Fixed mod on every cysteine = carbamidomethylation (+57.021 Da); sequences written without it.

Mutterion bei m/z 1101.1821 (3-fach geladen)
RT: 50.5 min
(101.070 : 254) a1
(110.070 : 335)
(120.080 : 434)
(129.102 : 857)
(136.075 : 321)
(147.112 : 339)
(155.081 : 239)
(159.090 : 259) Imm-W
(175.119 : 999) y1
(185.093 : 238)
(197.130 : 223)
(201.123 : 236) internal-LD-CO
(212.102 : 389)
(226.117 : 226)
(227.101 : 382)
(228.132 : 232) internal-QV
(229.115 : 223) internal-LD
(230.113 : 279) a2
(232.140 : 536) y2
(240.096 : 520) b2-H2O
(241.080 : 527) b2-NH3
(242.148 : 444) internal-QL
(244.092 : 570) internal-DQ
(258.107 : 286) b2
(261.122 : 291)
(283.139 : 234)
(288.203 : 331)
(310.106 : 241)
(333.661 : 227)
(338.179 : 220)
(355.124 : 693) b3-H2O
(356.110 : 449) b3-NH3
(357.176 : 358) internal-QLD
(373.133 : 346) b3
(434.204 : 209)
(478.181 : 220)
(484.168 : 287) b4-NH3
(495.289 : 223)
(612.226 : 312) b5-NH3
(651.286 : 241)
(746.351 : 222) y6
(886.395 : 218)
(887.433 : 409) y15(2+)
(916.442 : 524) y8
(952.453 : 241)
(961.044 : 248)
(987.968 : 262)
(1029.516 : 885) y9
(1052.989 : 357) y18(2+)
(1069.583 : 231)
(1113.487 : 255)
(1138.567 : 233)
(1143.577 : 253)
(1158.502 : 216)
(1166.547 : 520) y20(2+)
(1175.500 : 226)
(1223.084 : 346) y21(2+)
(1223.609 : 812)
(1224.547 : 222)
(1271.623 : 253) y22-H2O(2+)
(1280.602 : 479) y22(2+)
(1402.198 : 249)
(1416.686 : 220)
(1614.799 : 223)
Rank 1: QEDQQLDIQVMAEARESWDLGLQEQEGR (fairly high, 90%)
Modifications: none; Calculated mass: 3300.5317 Da; Error: -2.2 ppm; Observed mass: 3300.524 Da; Residues the ladder does not order: Q1-E2, Q4-L6, Q9-V10, M11-E13, A14-D19, G21-L22, Q23-E26

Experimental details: Sample details: run type: standard. Peptides were fragmented with HCD. Source: synthetic peptides.